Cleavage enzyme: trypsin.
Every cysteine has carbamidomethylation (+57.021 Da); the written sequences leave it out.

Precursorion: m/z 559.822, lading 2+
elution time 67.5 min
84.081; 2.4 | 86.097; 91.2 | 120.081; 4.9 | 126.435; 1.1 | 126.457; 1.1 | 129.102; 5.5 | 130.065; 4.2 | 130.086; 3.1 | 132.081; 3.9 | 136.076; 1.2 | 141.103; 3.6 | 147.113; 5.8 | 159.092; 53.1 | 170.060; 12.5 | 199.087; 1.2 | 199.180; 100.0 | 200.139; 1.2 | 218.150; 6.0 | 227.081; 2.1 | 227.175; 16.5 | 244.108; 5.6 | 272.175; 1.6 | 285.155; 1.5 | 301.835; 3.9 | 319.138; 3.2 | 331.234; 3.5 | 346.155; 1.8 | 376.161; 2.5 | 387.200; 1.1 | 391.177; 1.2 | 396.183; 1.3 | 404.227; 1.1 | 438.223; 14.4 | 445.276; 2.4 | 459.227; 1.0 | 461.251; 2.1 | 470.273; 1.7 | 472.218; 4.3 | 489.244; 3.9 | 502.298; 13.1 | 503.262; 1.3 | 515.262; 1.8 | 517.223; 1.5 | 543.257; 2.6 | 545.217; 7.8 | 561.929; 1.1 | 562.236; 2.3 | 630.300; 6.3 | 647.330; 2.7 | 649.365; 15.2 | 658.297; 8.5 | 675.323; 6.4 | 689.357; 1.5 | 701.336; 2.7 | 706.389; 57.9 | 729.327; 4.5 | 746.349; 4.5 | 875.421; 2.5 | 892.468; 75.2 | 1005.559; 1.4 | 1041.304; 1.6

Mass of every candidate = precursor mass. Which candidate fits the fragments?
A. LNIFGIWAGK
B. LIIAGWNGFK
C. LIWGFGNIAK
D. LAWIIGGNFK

C - LIWGFGNIAK. Matches among the b and y ions: 3 for A, 4 for B, 11 for C and 2 for D.

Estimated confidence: almost certain
Peak assignments: 84.081 imm K-NH3; 86.097 imm L/I; 120.081 imm F; 129.102 y1-H2O+; 130.086 y1-NH3+; 147.113 y1+; 159.092 imm W; 199.180 a2+; 200.139 y2-H2O+; 218.150 y2+; 227.175 b2+; 244.108 int. WG; 285.155 int. GNI; 319.138 int. FGN; 331.234 y3+; 376.161 int. GFGN; 391.177 int. WGF; 438.223 y8-NH3++; 445.276 y4+; 470.273 b4+; 502.298 y5+; 649.365 y6+; 689.357 y7-NH3+; 706.389 y7+; 892.468 y8+; 1005.559 y9+